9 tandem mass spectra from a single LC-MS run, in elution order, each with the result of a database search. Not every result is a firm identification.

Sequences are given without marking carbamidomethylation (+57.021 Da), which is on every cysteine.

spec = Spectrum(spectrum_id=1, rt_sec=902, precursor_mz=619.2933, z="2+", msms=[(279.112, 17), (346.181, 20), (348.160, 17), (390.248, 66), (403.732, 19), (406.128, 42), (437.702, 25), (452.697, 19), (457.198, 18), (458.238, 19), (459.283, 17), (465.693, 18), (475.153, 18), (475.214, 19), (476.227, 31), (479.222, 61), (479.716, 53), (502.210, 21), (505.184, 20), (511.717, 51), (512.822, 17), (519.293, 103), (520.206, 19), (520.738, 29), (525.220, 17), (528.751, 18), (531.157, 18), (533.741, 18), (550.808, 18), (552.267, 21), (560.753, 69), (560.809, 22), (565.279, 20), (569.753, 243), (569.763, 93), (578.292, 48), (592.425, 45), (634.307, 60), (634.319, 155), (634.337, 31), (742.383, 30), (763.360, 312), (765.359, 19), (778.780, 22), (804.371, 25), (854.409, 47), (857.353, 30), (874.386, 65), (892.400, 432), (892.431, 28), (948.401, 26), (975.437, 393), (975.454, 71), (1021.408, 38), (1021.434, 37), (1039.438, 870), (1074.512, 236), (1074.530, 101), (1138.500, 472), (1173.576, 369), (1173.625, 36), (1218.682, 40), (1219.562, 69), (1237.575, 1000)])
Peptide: VVM(ox)EEDEKSR - 99%
PTMs: oxidation on M3
Share of listed intensity explained: 73%
Order not fixed by the main ion series: K8-R10
Annotation: 390.248 is y3; 519.293 is y4; 634.319 is y5; 763.360 is y6; 892.400 is y7; 1039.438 is y8; 1138.500 is y9; 569.753 is y9++; 346.181 is b3; 475.214 is b4; 874.386 is y7-H2O; 437.702 is y7-H2O++; 975.437 is y8-CH4SO; 1021.434 is y8-H2O; 511.717 is y8-NH3++; 1074.512 is y9-CH4SO; 560.753 is y9-H2O++; 479.716 is b8-H2O++; 1237.575 is precursor; 406.128 is internal M(ox)EE

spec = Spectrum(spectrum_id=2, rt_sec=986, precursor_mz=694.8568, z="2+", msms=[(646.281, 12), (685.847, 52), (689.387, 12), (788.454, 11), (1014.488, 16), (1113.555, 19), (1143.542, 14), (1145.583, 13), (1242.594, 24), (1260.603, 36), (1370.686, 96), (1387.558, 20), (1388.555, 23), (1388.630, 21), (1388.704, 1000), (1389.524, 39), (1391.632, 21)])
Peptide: KDNNEVAKDVEK - 90%
PTMs: none
Share of listed intensity explained: 83%
Order not fixed by the main ion series: N3-E5, A7-D9
Annotation: 689.387 is y6; 788.454 is y7; 1145.583 is y10; 1260.603 is y11; 1014.488 is b9; 1113.555 is b10; 1242.594 is b11; 685.847 is precursor-H2O++; 1388.704 is precursor

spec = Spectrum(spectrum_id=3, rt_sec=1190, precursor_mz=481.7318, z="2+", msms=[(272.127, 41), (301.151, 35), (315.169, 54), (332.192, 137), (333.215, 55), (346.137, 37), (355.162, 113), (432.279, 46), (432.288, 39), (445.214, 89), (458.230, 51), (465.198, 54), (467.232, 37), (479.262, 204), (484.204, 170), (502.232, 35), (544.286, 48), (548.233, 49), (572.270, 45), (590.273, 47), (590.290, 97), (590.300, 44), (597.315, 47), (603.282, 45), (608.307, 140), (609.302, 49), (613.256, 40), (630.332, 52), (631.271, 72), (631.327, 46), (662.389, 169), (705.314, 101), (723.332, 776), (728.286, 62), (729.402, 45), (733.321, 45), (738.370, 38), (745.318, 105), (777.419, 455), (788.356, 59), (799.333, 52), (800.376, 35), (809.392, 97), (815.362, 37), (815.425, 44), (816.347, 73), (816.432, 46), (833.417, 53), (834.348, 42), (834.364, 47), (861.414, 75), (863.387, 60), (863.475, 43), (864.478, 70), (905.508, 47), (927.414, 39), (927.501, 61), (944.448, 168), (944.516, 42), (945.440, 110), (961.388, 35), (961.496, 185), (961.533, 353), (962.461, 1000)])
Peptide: (pyro)-QKDEFNAK - 99%
PTMs: cyclisation to pyroglutamate on the N-terminus
Share of listed intensity explained: 50%
Order not fixed by the main ion series: Q1-K2
Annotation: 332.192 is y3; 479.262 is y4; 608.307 is y5; 723.332 is y6; 355.162 is b3; 484.204 is b4; 631.271 is b5; 745.318 is b6; 816.347 is b7; 315.169 is y3-NH3; 590.290 is y5-H2O; 705.314 is y6-H2O; 833.417 is y7-H2O; 613.256 is b5-H2O; 728.286 is b6-NH3; 799.333 is b7-NH3; 603.282 is a5; 788.356 is a7; 962.461 is precursor

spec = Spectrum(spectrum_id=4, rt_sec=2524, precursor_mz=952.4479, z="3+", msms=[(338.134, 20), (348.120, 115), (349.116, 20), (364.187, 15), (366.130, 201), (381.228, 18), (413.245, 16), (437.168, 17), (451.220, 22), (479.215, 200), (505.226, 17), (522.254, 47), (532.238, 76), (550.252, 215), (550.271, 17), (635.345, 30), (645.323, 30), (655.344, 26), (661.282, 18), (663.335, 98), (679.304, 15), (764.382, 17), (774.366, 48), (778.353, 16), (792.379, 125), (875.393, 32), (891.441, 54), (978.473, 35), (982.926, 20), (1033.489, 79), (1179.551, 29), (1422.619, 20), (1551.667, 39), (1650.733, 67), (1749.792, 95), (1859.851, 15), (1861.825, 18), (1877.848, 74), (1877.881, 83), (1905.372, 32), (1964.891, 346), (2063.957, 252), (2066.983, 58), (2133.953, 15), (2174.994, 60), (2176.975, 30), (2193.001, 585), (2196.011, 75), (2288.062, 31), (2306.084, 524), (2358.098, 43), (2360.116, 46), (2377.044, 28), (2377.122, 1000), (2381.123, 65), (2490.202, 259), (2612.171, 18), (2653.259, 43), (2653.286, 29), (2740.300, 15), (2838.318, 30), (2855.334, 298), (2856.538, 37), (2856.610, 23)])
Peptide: DSYIALEVSQVVEEDAEGEHHHHPK - 99%
PTMs: none
Share of listed intensity explained: 83%
Order not fixed by the main ion series: E14-E17, G18-H20, P24-K25
Annotation: 381.228 is y3; 655.344 is y5; 1422.619 is y12; 1551.667 is y13; 1650.733 is y14; 1749.792 is y15; 1877.848 is y16; 1964.891 is y17; 2193.001 is y19; 2306.084 is y20; 2377.122 is y21; 2490.202 is y22; 2653.259 is y23; 2740.300 is y24; 366.130 is b3; 479.215 is b4; 550.252 is b5; 663.335 is b6; 792.379 is b7; 891.441 is b8; 978.473 is b9; 1877.881 is b17; 2612.171 is b23; 2174.994 is y19-H2O; 2288.062 is y20-H2O; 2360.116 is y21-NH3; 348.120 is b3-H2O; 532.238 is b5-H2O; 645.323 is b6-H2O; 774.366 is b7-H2O; 1859.851 is b17-H2O; 338.134 is a3; 451.220 is a4; 522.254 is a5; 635.345 is a6; 764.382 is a7; 2855.334 is precursor; 364.187 is internal SYI

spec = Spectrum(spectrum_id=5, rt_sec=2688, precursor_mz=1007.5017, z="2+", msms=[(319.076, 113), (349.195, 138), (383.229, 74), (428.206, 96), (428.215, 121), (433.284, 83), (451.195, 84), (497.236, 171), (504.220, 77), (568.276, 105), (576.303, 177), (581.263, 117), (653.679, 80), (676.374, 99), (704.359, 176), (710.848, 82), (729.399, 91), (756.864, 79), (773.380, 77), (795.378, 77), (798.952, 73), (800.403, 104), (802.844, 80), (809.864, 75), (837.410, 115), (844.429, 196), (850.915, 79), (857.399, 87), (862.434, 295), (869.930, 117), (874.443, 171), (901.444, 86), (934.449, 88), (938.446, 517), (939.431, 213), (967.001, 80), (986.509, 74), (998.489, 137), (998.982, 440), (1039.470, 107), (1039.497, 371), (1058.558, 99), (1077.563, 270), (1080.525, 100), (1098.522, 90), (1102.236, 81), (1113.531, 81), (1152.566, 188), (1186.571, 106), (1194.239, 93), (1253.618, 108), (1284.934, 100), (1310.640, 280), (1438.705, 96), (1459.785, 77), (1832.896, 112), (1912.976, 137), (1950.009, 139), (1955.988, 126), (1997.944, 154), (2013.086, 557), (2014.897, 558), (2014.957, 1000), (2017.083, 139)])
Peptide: YLAIDQGTITPM(ox)IENYR - 90%
PTMs: oxidation on M12
Share of listed intensity explained: 37%
Order not fixed by the main ion series: Y1-D5, P11-I13, E14-R17
Annotation: 581.263 is y4; 938.446 is y7; 1039.497 is y8; 1152.566 is y9; 1253.618 is y10; 1310.640 is y11; 1438.705 is y12; 576.303 is b5; 704.359 is b6; 862.434 is b8; 874.443 is y7-CH4SO; 568.276 is y9-NH3++; 710.848 is y12-H2O++; 1832.896 is y16-H2O; 844.429 is b8-H2O; 1058.558 is b10-H2O; 998.489 is precursor-H2O++; 998.982 is precursor-NH3++; 428.215 is internal AIDQ

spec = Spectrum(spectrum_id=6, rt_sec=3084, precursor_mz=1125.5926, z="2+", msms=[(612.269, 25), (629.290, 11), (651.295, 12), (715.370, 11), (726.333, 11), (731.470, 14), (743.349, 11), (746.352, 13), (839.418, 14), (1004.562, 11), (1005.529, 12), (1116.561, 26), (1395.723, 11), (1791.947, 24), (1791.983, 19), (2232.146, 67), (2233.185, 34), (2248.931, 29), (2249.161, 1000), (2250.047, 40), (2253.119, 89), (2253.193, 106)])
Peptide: EITDNGILAEYHYSGLLLTK - 60%
Annotation: 731.470 is y7; 1791.947 is y16; 743.349 is b7; 612.269 is b6-H2O; 726.333 is b7-NH3; 839.418 is b8-NH3; 1116.561 is precursor-H2O++

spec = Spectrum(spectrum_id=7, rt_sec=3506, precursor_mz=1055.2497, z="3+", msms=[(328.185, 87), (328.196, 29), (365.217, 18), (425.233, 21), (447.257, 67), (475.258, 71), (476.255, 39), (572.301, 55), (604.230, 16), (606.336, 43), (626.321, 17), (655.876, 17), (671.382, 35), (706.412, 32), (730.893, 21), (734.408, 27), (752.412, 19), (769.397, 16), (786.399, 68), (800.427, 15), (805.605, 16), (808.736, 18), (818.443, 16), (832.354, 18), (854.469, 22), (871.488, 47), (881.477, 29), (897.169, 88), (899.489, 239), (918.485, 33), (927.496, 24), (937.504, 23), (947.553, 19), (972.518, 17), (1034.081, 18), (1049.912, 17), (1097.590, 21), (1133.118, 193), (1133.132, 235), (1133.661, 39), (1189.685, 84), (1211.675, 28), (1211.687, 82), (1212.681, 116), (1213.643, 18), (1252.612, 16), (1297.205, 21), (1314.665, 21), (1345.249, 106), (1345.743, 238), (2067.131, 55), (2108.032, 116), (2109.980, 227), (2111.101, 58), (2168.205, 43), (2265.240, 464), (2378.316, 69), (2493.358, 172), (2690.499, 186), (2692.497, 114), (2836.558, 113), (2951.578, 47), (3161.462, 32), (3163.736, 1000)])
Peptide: VLDFPVDLPTGPITSTVTVPSTAVENKPLR - 90%
PTMs: none
Share of listed intensity explained: 65%
Order not fixed by the main ion series: V1-L2, G11-V17, P20-R30
Annotation: 1211.675 is y11; 606.336 is y11++; 655.876 is y12++; 706.412 is y13++; 2067.131 is y20; 1034.081 is y20++; 2168.205 is y21; 2265.240 is y22; 1133.132 is y22++; 2378.316 is y23; 1189.685 is y23++; 2493.358 is y24; 1345.249 is y26++; 2836.558 is y27; 2951.578 is y28; 328.185 is b3; 475.258 is b4; 572.301 is b5; 671.382 is b6; 786.399 is b7; 899.489 is b8; 1097.590 is b10; 881.477 is b8-H2O; 871.488 is a8; 3163.736 is precursor; 1345.743 is y26++ isotope

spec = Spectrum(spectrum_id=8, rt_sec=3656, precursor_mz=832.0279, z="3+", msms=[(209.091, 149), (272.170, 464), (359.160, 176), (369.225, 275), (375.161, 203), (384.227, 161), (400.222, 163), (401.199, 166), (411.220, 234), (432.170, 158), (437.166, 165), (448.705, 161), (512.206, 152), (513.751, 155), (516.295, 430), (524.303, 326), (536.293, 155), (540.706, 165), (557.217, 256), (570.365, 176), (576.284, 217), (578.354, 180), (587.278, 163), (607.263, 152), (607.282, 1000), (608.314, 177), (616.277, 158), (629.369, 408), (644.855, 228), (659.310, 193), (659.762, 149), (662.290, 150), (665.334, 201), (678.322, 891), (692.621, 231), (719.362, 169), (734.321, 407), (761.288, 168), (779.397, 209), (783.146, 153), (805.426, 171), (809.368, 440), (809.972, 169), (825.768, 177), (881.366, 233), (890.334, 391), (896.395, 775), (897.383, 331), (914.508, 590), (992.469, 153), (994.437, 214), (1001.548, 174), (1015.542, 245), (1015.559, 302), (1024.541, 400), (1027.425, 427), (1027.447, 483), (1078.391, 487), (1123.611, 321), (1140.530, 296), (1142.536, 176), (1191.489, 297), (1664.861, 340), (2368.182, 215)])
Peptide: TQESEADEMGLYLMSMAGYDPR - 99%
PTMs: none
Share of listed intensity explained: 35%
Order not fixed by the main ion series: T1-E3, S4-D7, M9-G10, G18-D20, P21-R22
Annotation: 272.170 is y2; 607.282 is y5; 678.322 is y6; 809.368 is y7; 896.395 is y8; 448.705 is y8++; 1027.425 is y9; 1140.530 is y10; 359.160 is b3; 761.288 is b7; 890.334 is b8; 1078.391 is b10; 1191.489 is b11; 557.217 is b5-H2O

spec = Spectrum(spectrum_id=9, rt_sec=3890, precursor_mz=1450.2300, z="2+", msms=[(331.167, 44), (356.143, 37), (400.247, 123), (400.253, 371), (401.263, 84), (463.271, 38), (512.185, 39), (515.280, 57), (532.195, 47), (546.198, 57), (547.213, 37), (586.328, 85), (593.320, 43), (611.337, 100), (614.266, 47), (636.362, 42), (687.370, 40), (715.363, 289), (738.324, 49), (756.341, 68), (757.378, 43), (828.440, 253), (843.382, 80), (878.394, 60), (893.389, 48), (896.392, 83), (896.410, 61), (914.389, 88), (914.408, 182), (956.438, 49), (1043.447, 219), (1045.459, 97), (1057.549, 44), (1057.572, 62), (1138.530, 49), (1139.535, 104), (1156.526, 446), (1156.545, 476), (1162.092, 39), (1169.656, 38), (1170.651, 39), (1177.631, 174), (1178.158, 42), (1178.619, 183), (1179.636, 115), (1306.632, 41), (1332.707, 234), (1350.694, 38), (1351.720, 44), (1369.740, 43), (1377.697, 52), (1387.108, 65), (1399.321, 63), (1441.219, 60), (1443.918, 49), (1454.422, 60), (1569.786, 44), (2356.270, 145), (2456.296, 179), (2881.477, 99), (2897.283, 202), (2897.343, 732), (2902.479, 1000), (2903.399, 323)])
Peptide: EADETPLSAELPQSVYLDIIEADPGVK - 99%
PTMs: none
Share of listed intensity explained: 36%
Order not fixed by the main ion series: E1-T5, P6-L7, P12-V15, L17-I19, P24-K27
Annotation: 400.253 is y4; 515.280 is y5; 586.328 is y6; 715.363 is y7; 828.440 is y8; 1169.656 is y11; 1332.707 is y12; 1177.631 is y22++; 546.198 is b5; 756.341 is b7; 843.382 is b8; 914.408 is b9; 1043.447 is b10; 1156.545 is b11; 738.324 is b7-H2O; 896.392 is b9-H2O; 1138.530 is b11-H2O; 1441.219 is precursor-H2O++; 611.337 is internal PLSAEL; 1170.651 is y11 isotope

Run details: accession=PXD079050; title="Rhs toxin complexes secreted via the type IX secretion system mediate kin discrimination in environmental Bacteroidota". The sample was sourced from Chryseobacterium nematophagum. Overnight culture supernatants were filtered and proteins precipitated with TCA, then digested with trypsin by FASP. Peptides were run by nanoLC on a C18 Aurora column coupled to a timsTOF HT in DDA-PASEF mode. Recorded for this sample: material: culture supernatant (secreted proteins); time: overnight culture; extract: TCA precipitation. Proteolysis: trypsin. Mass spectrometer used: timsTOF HT.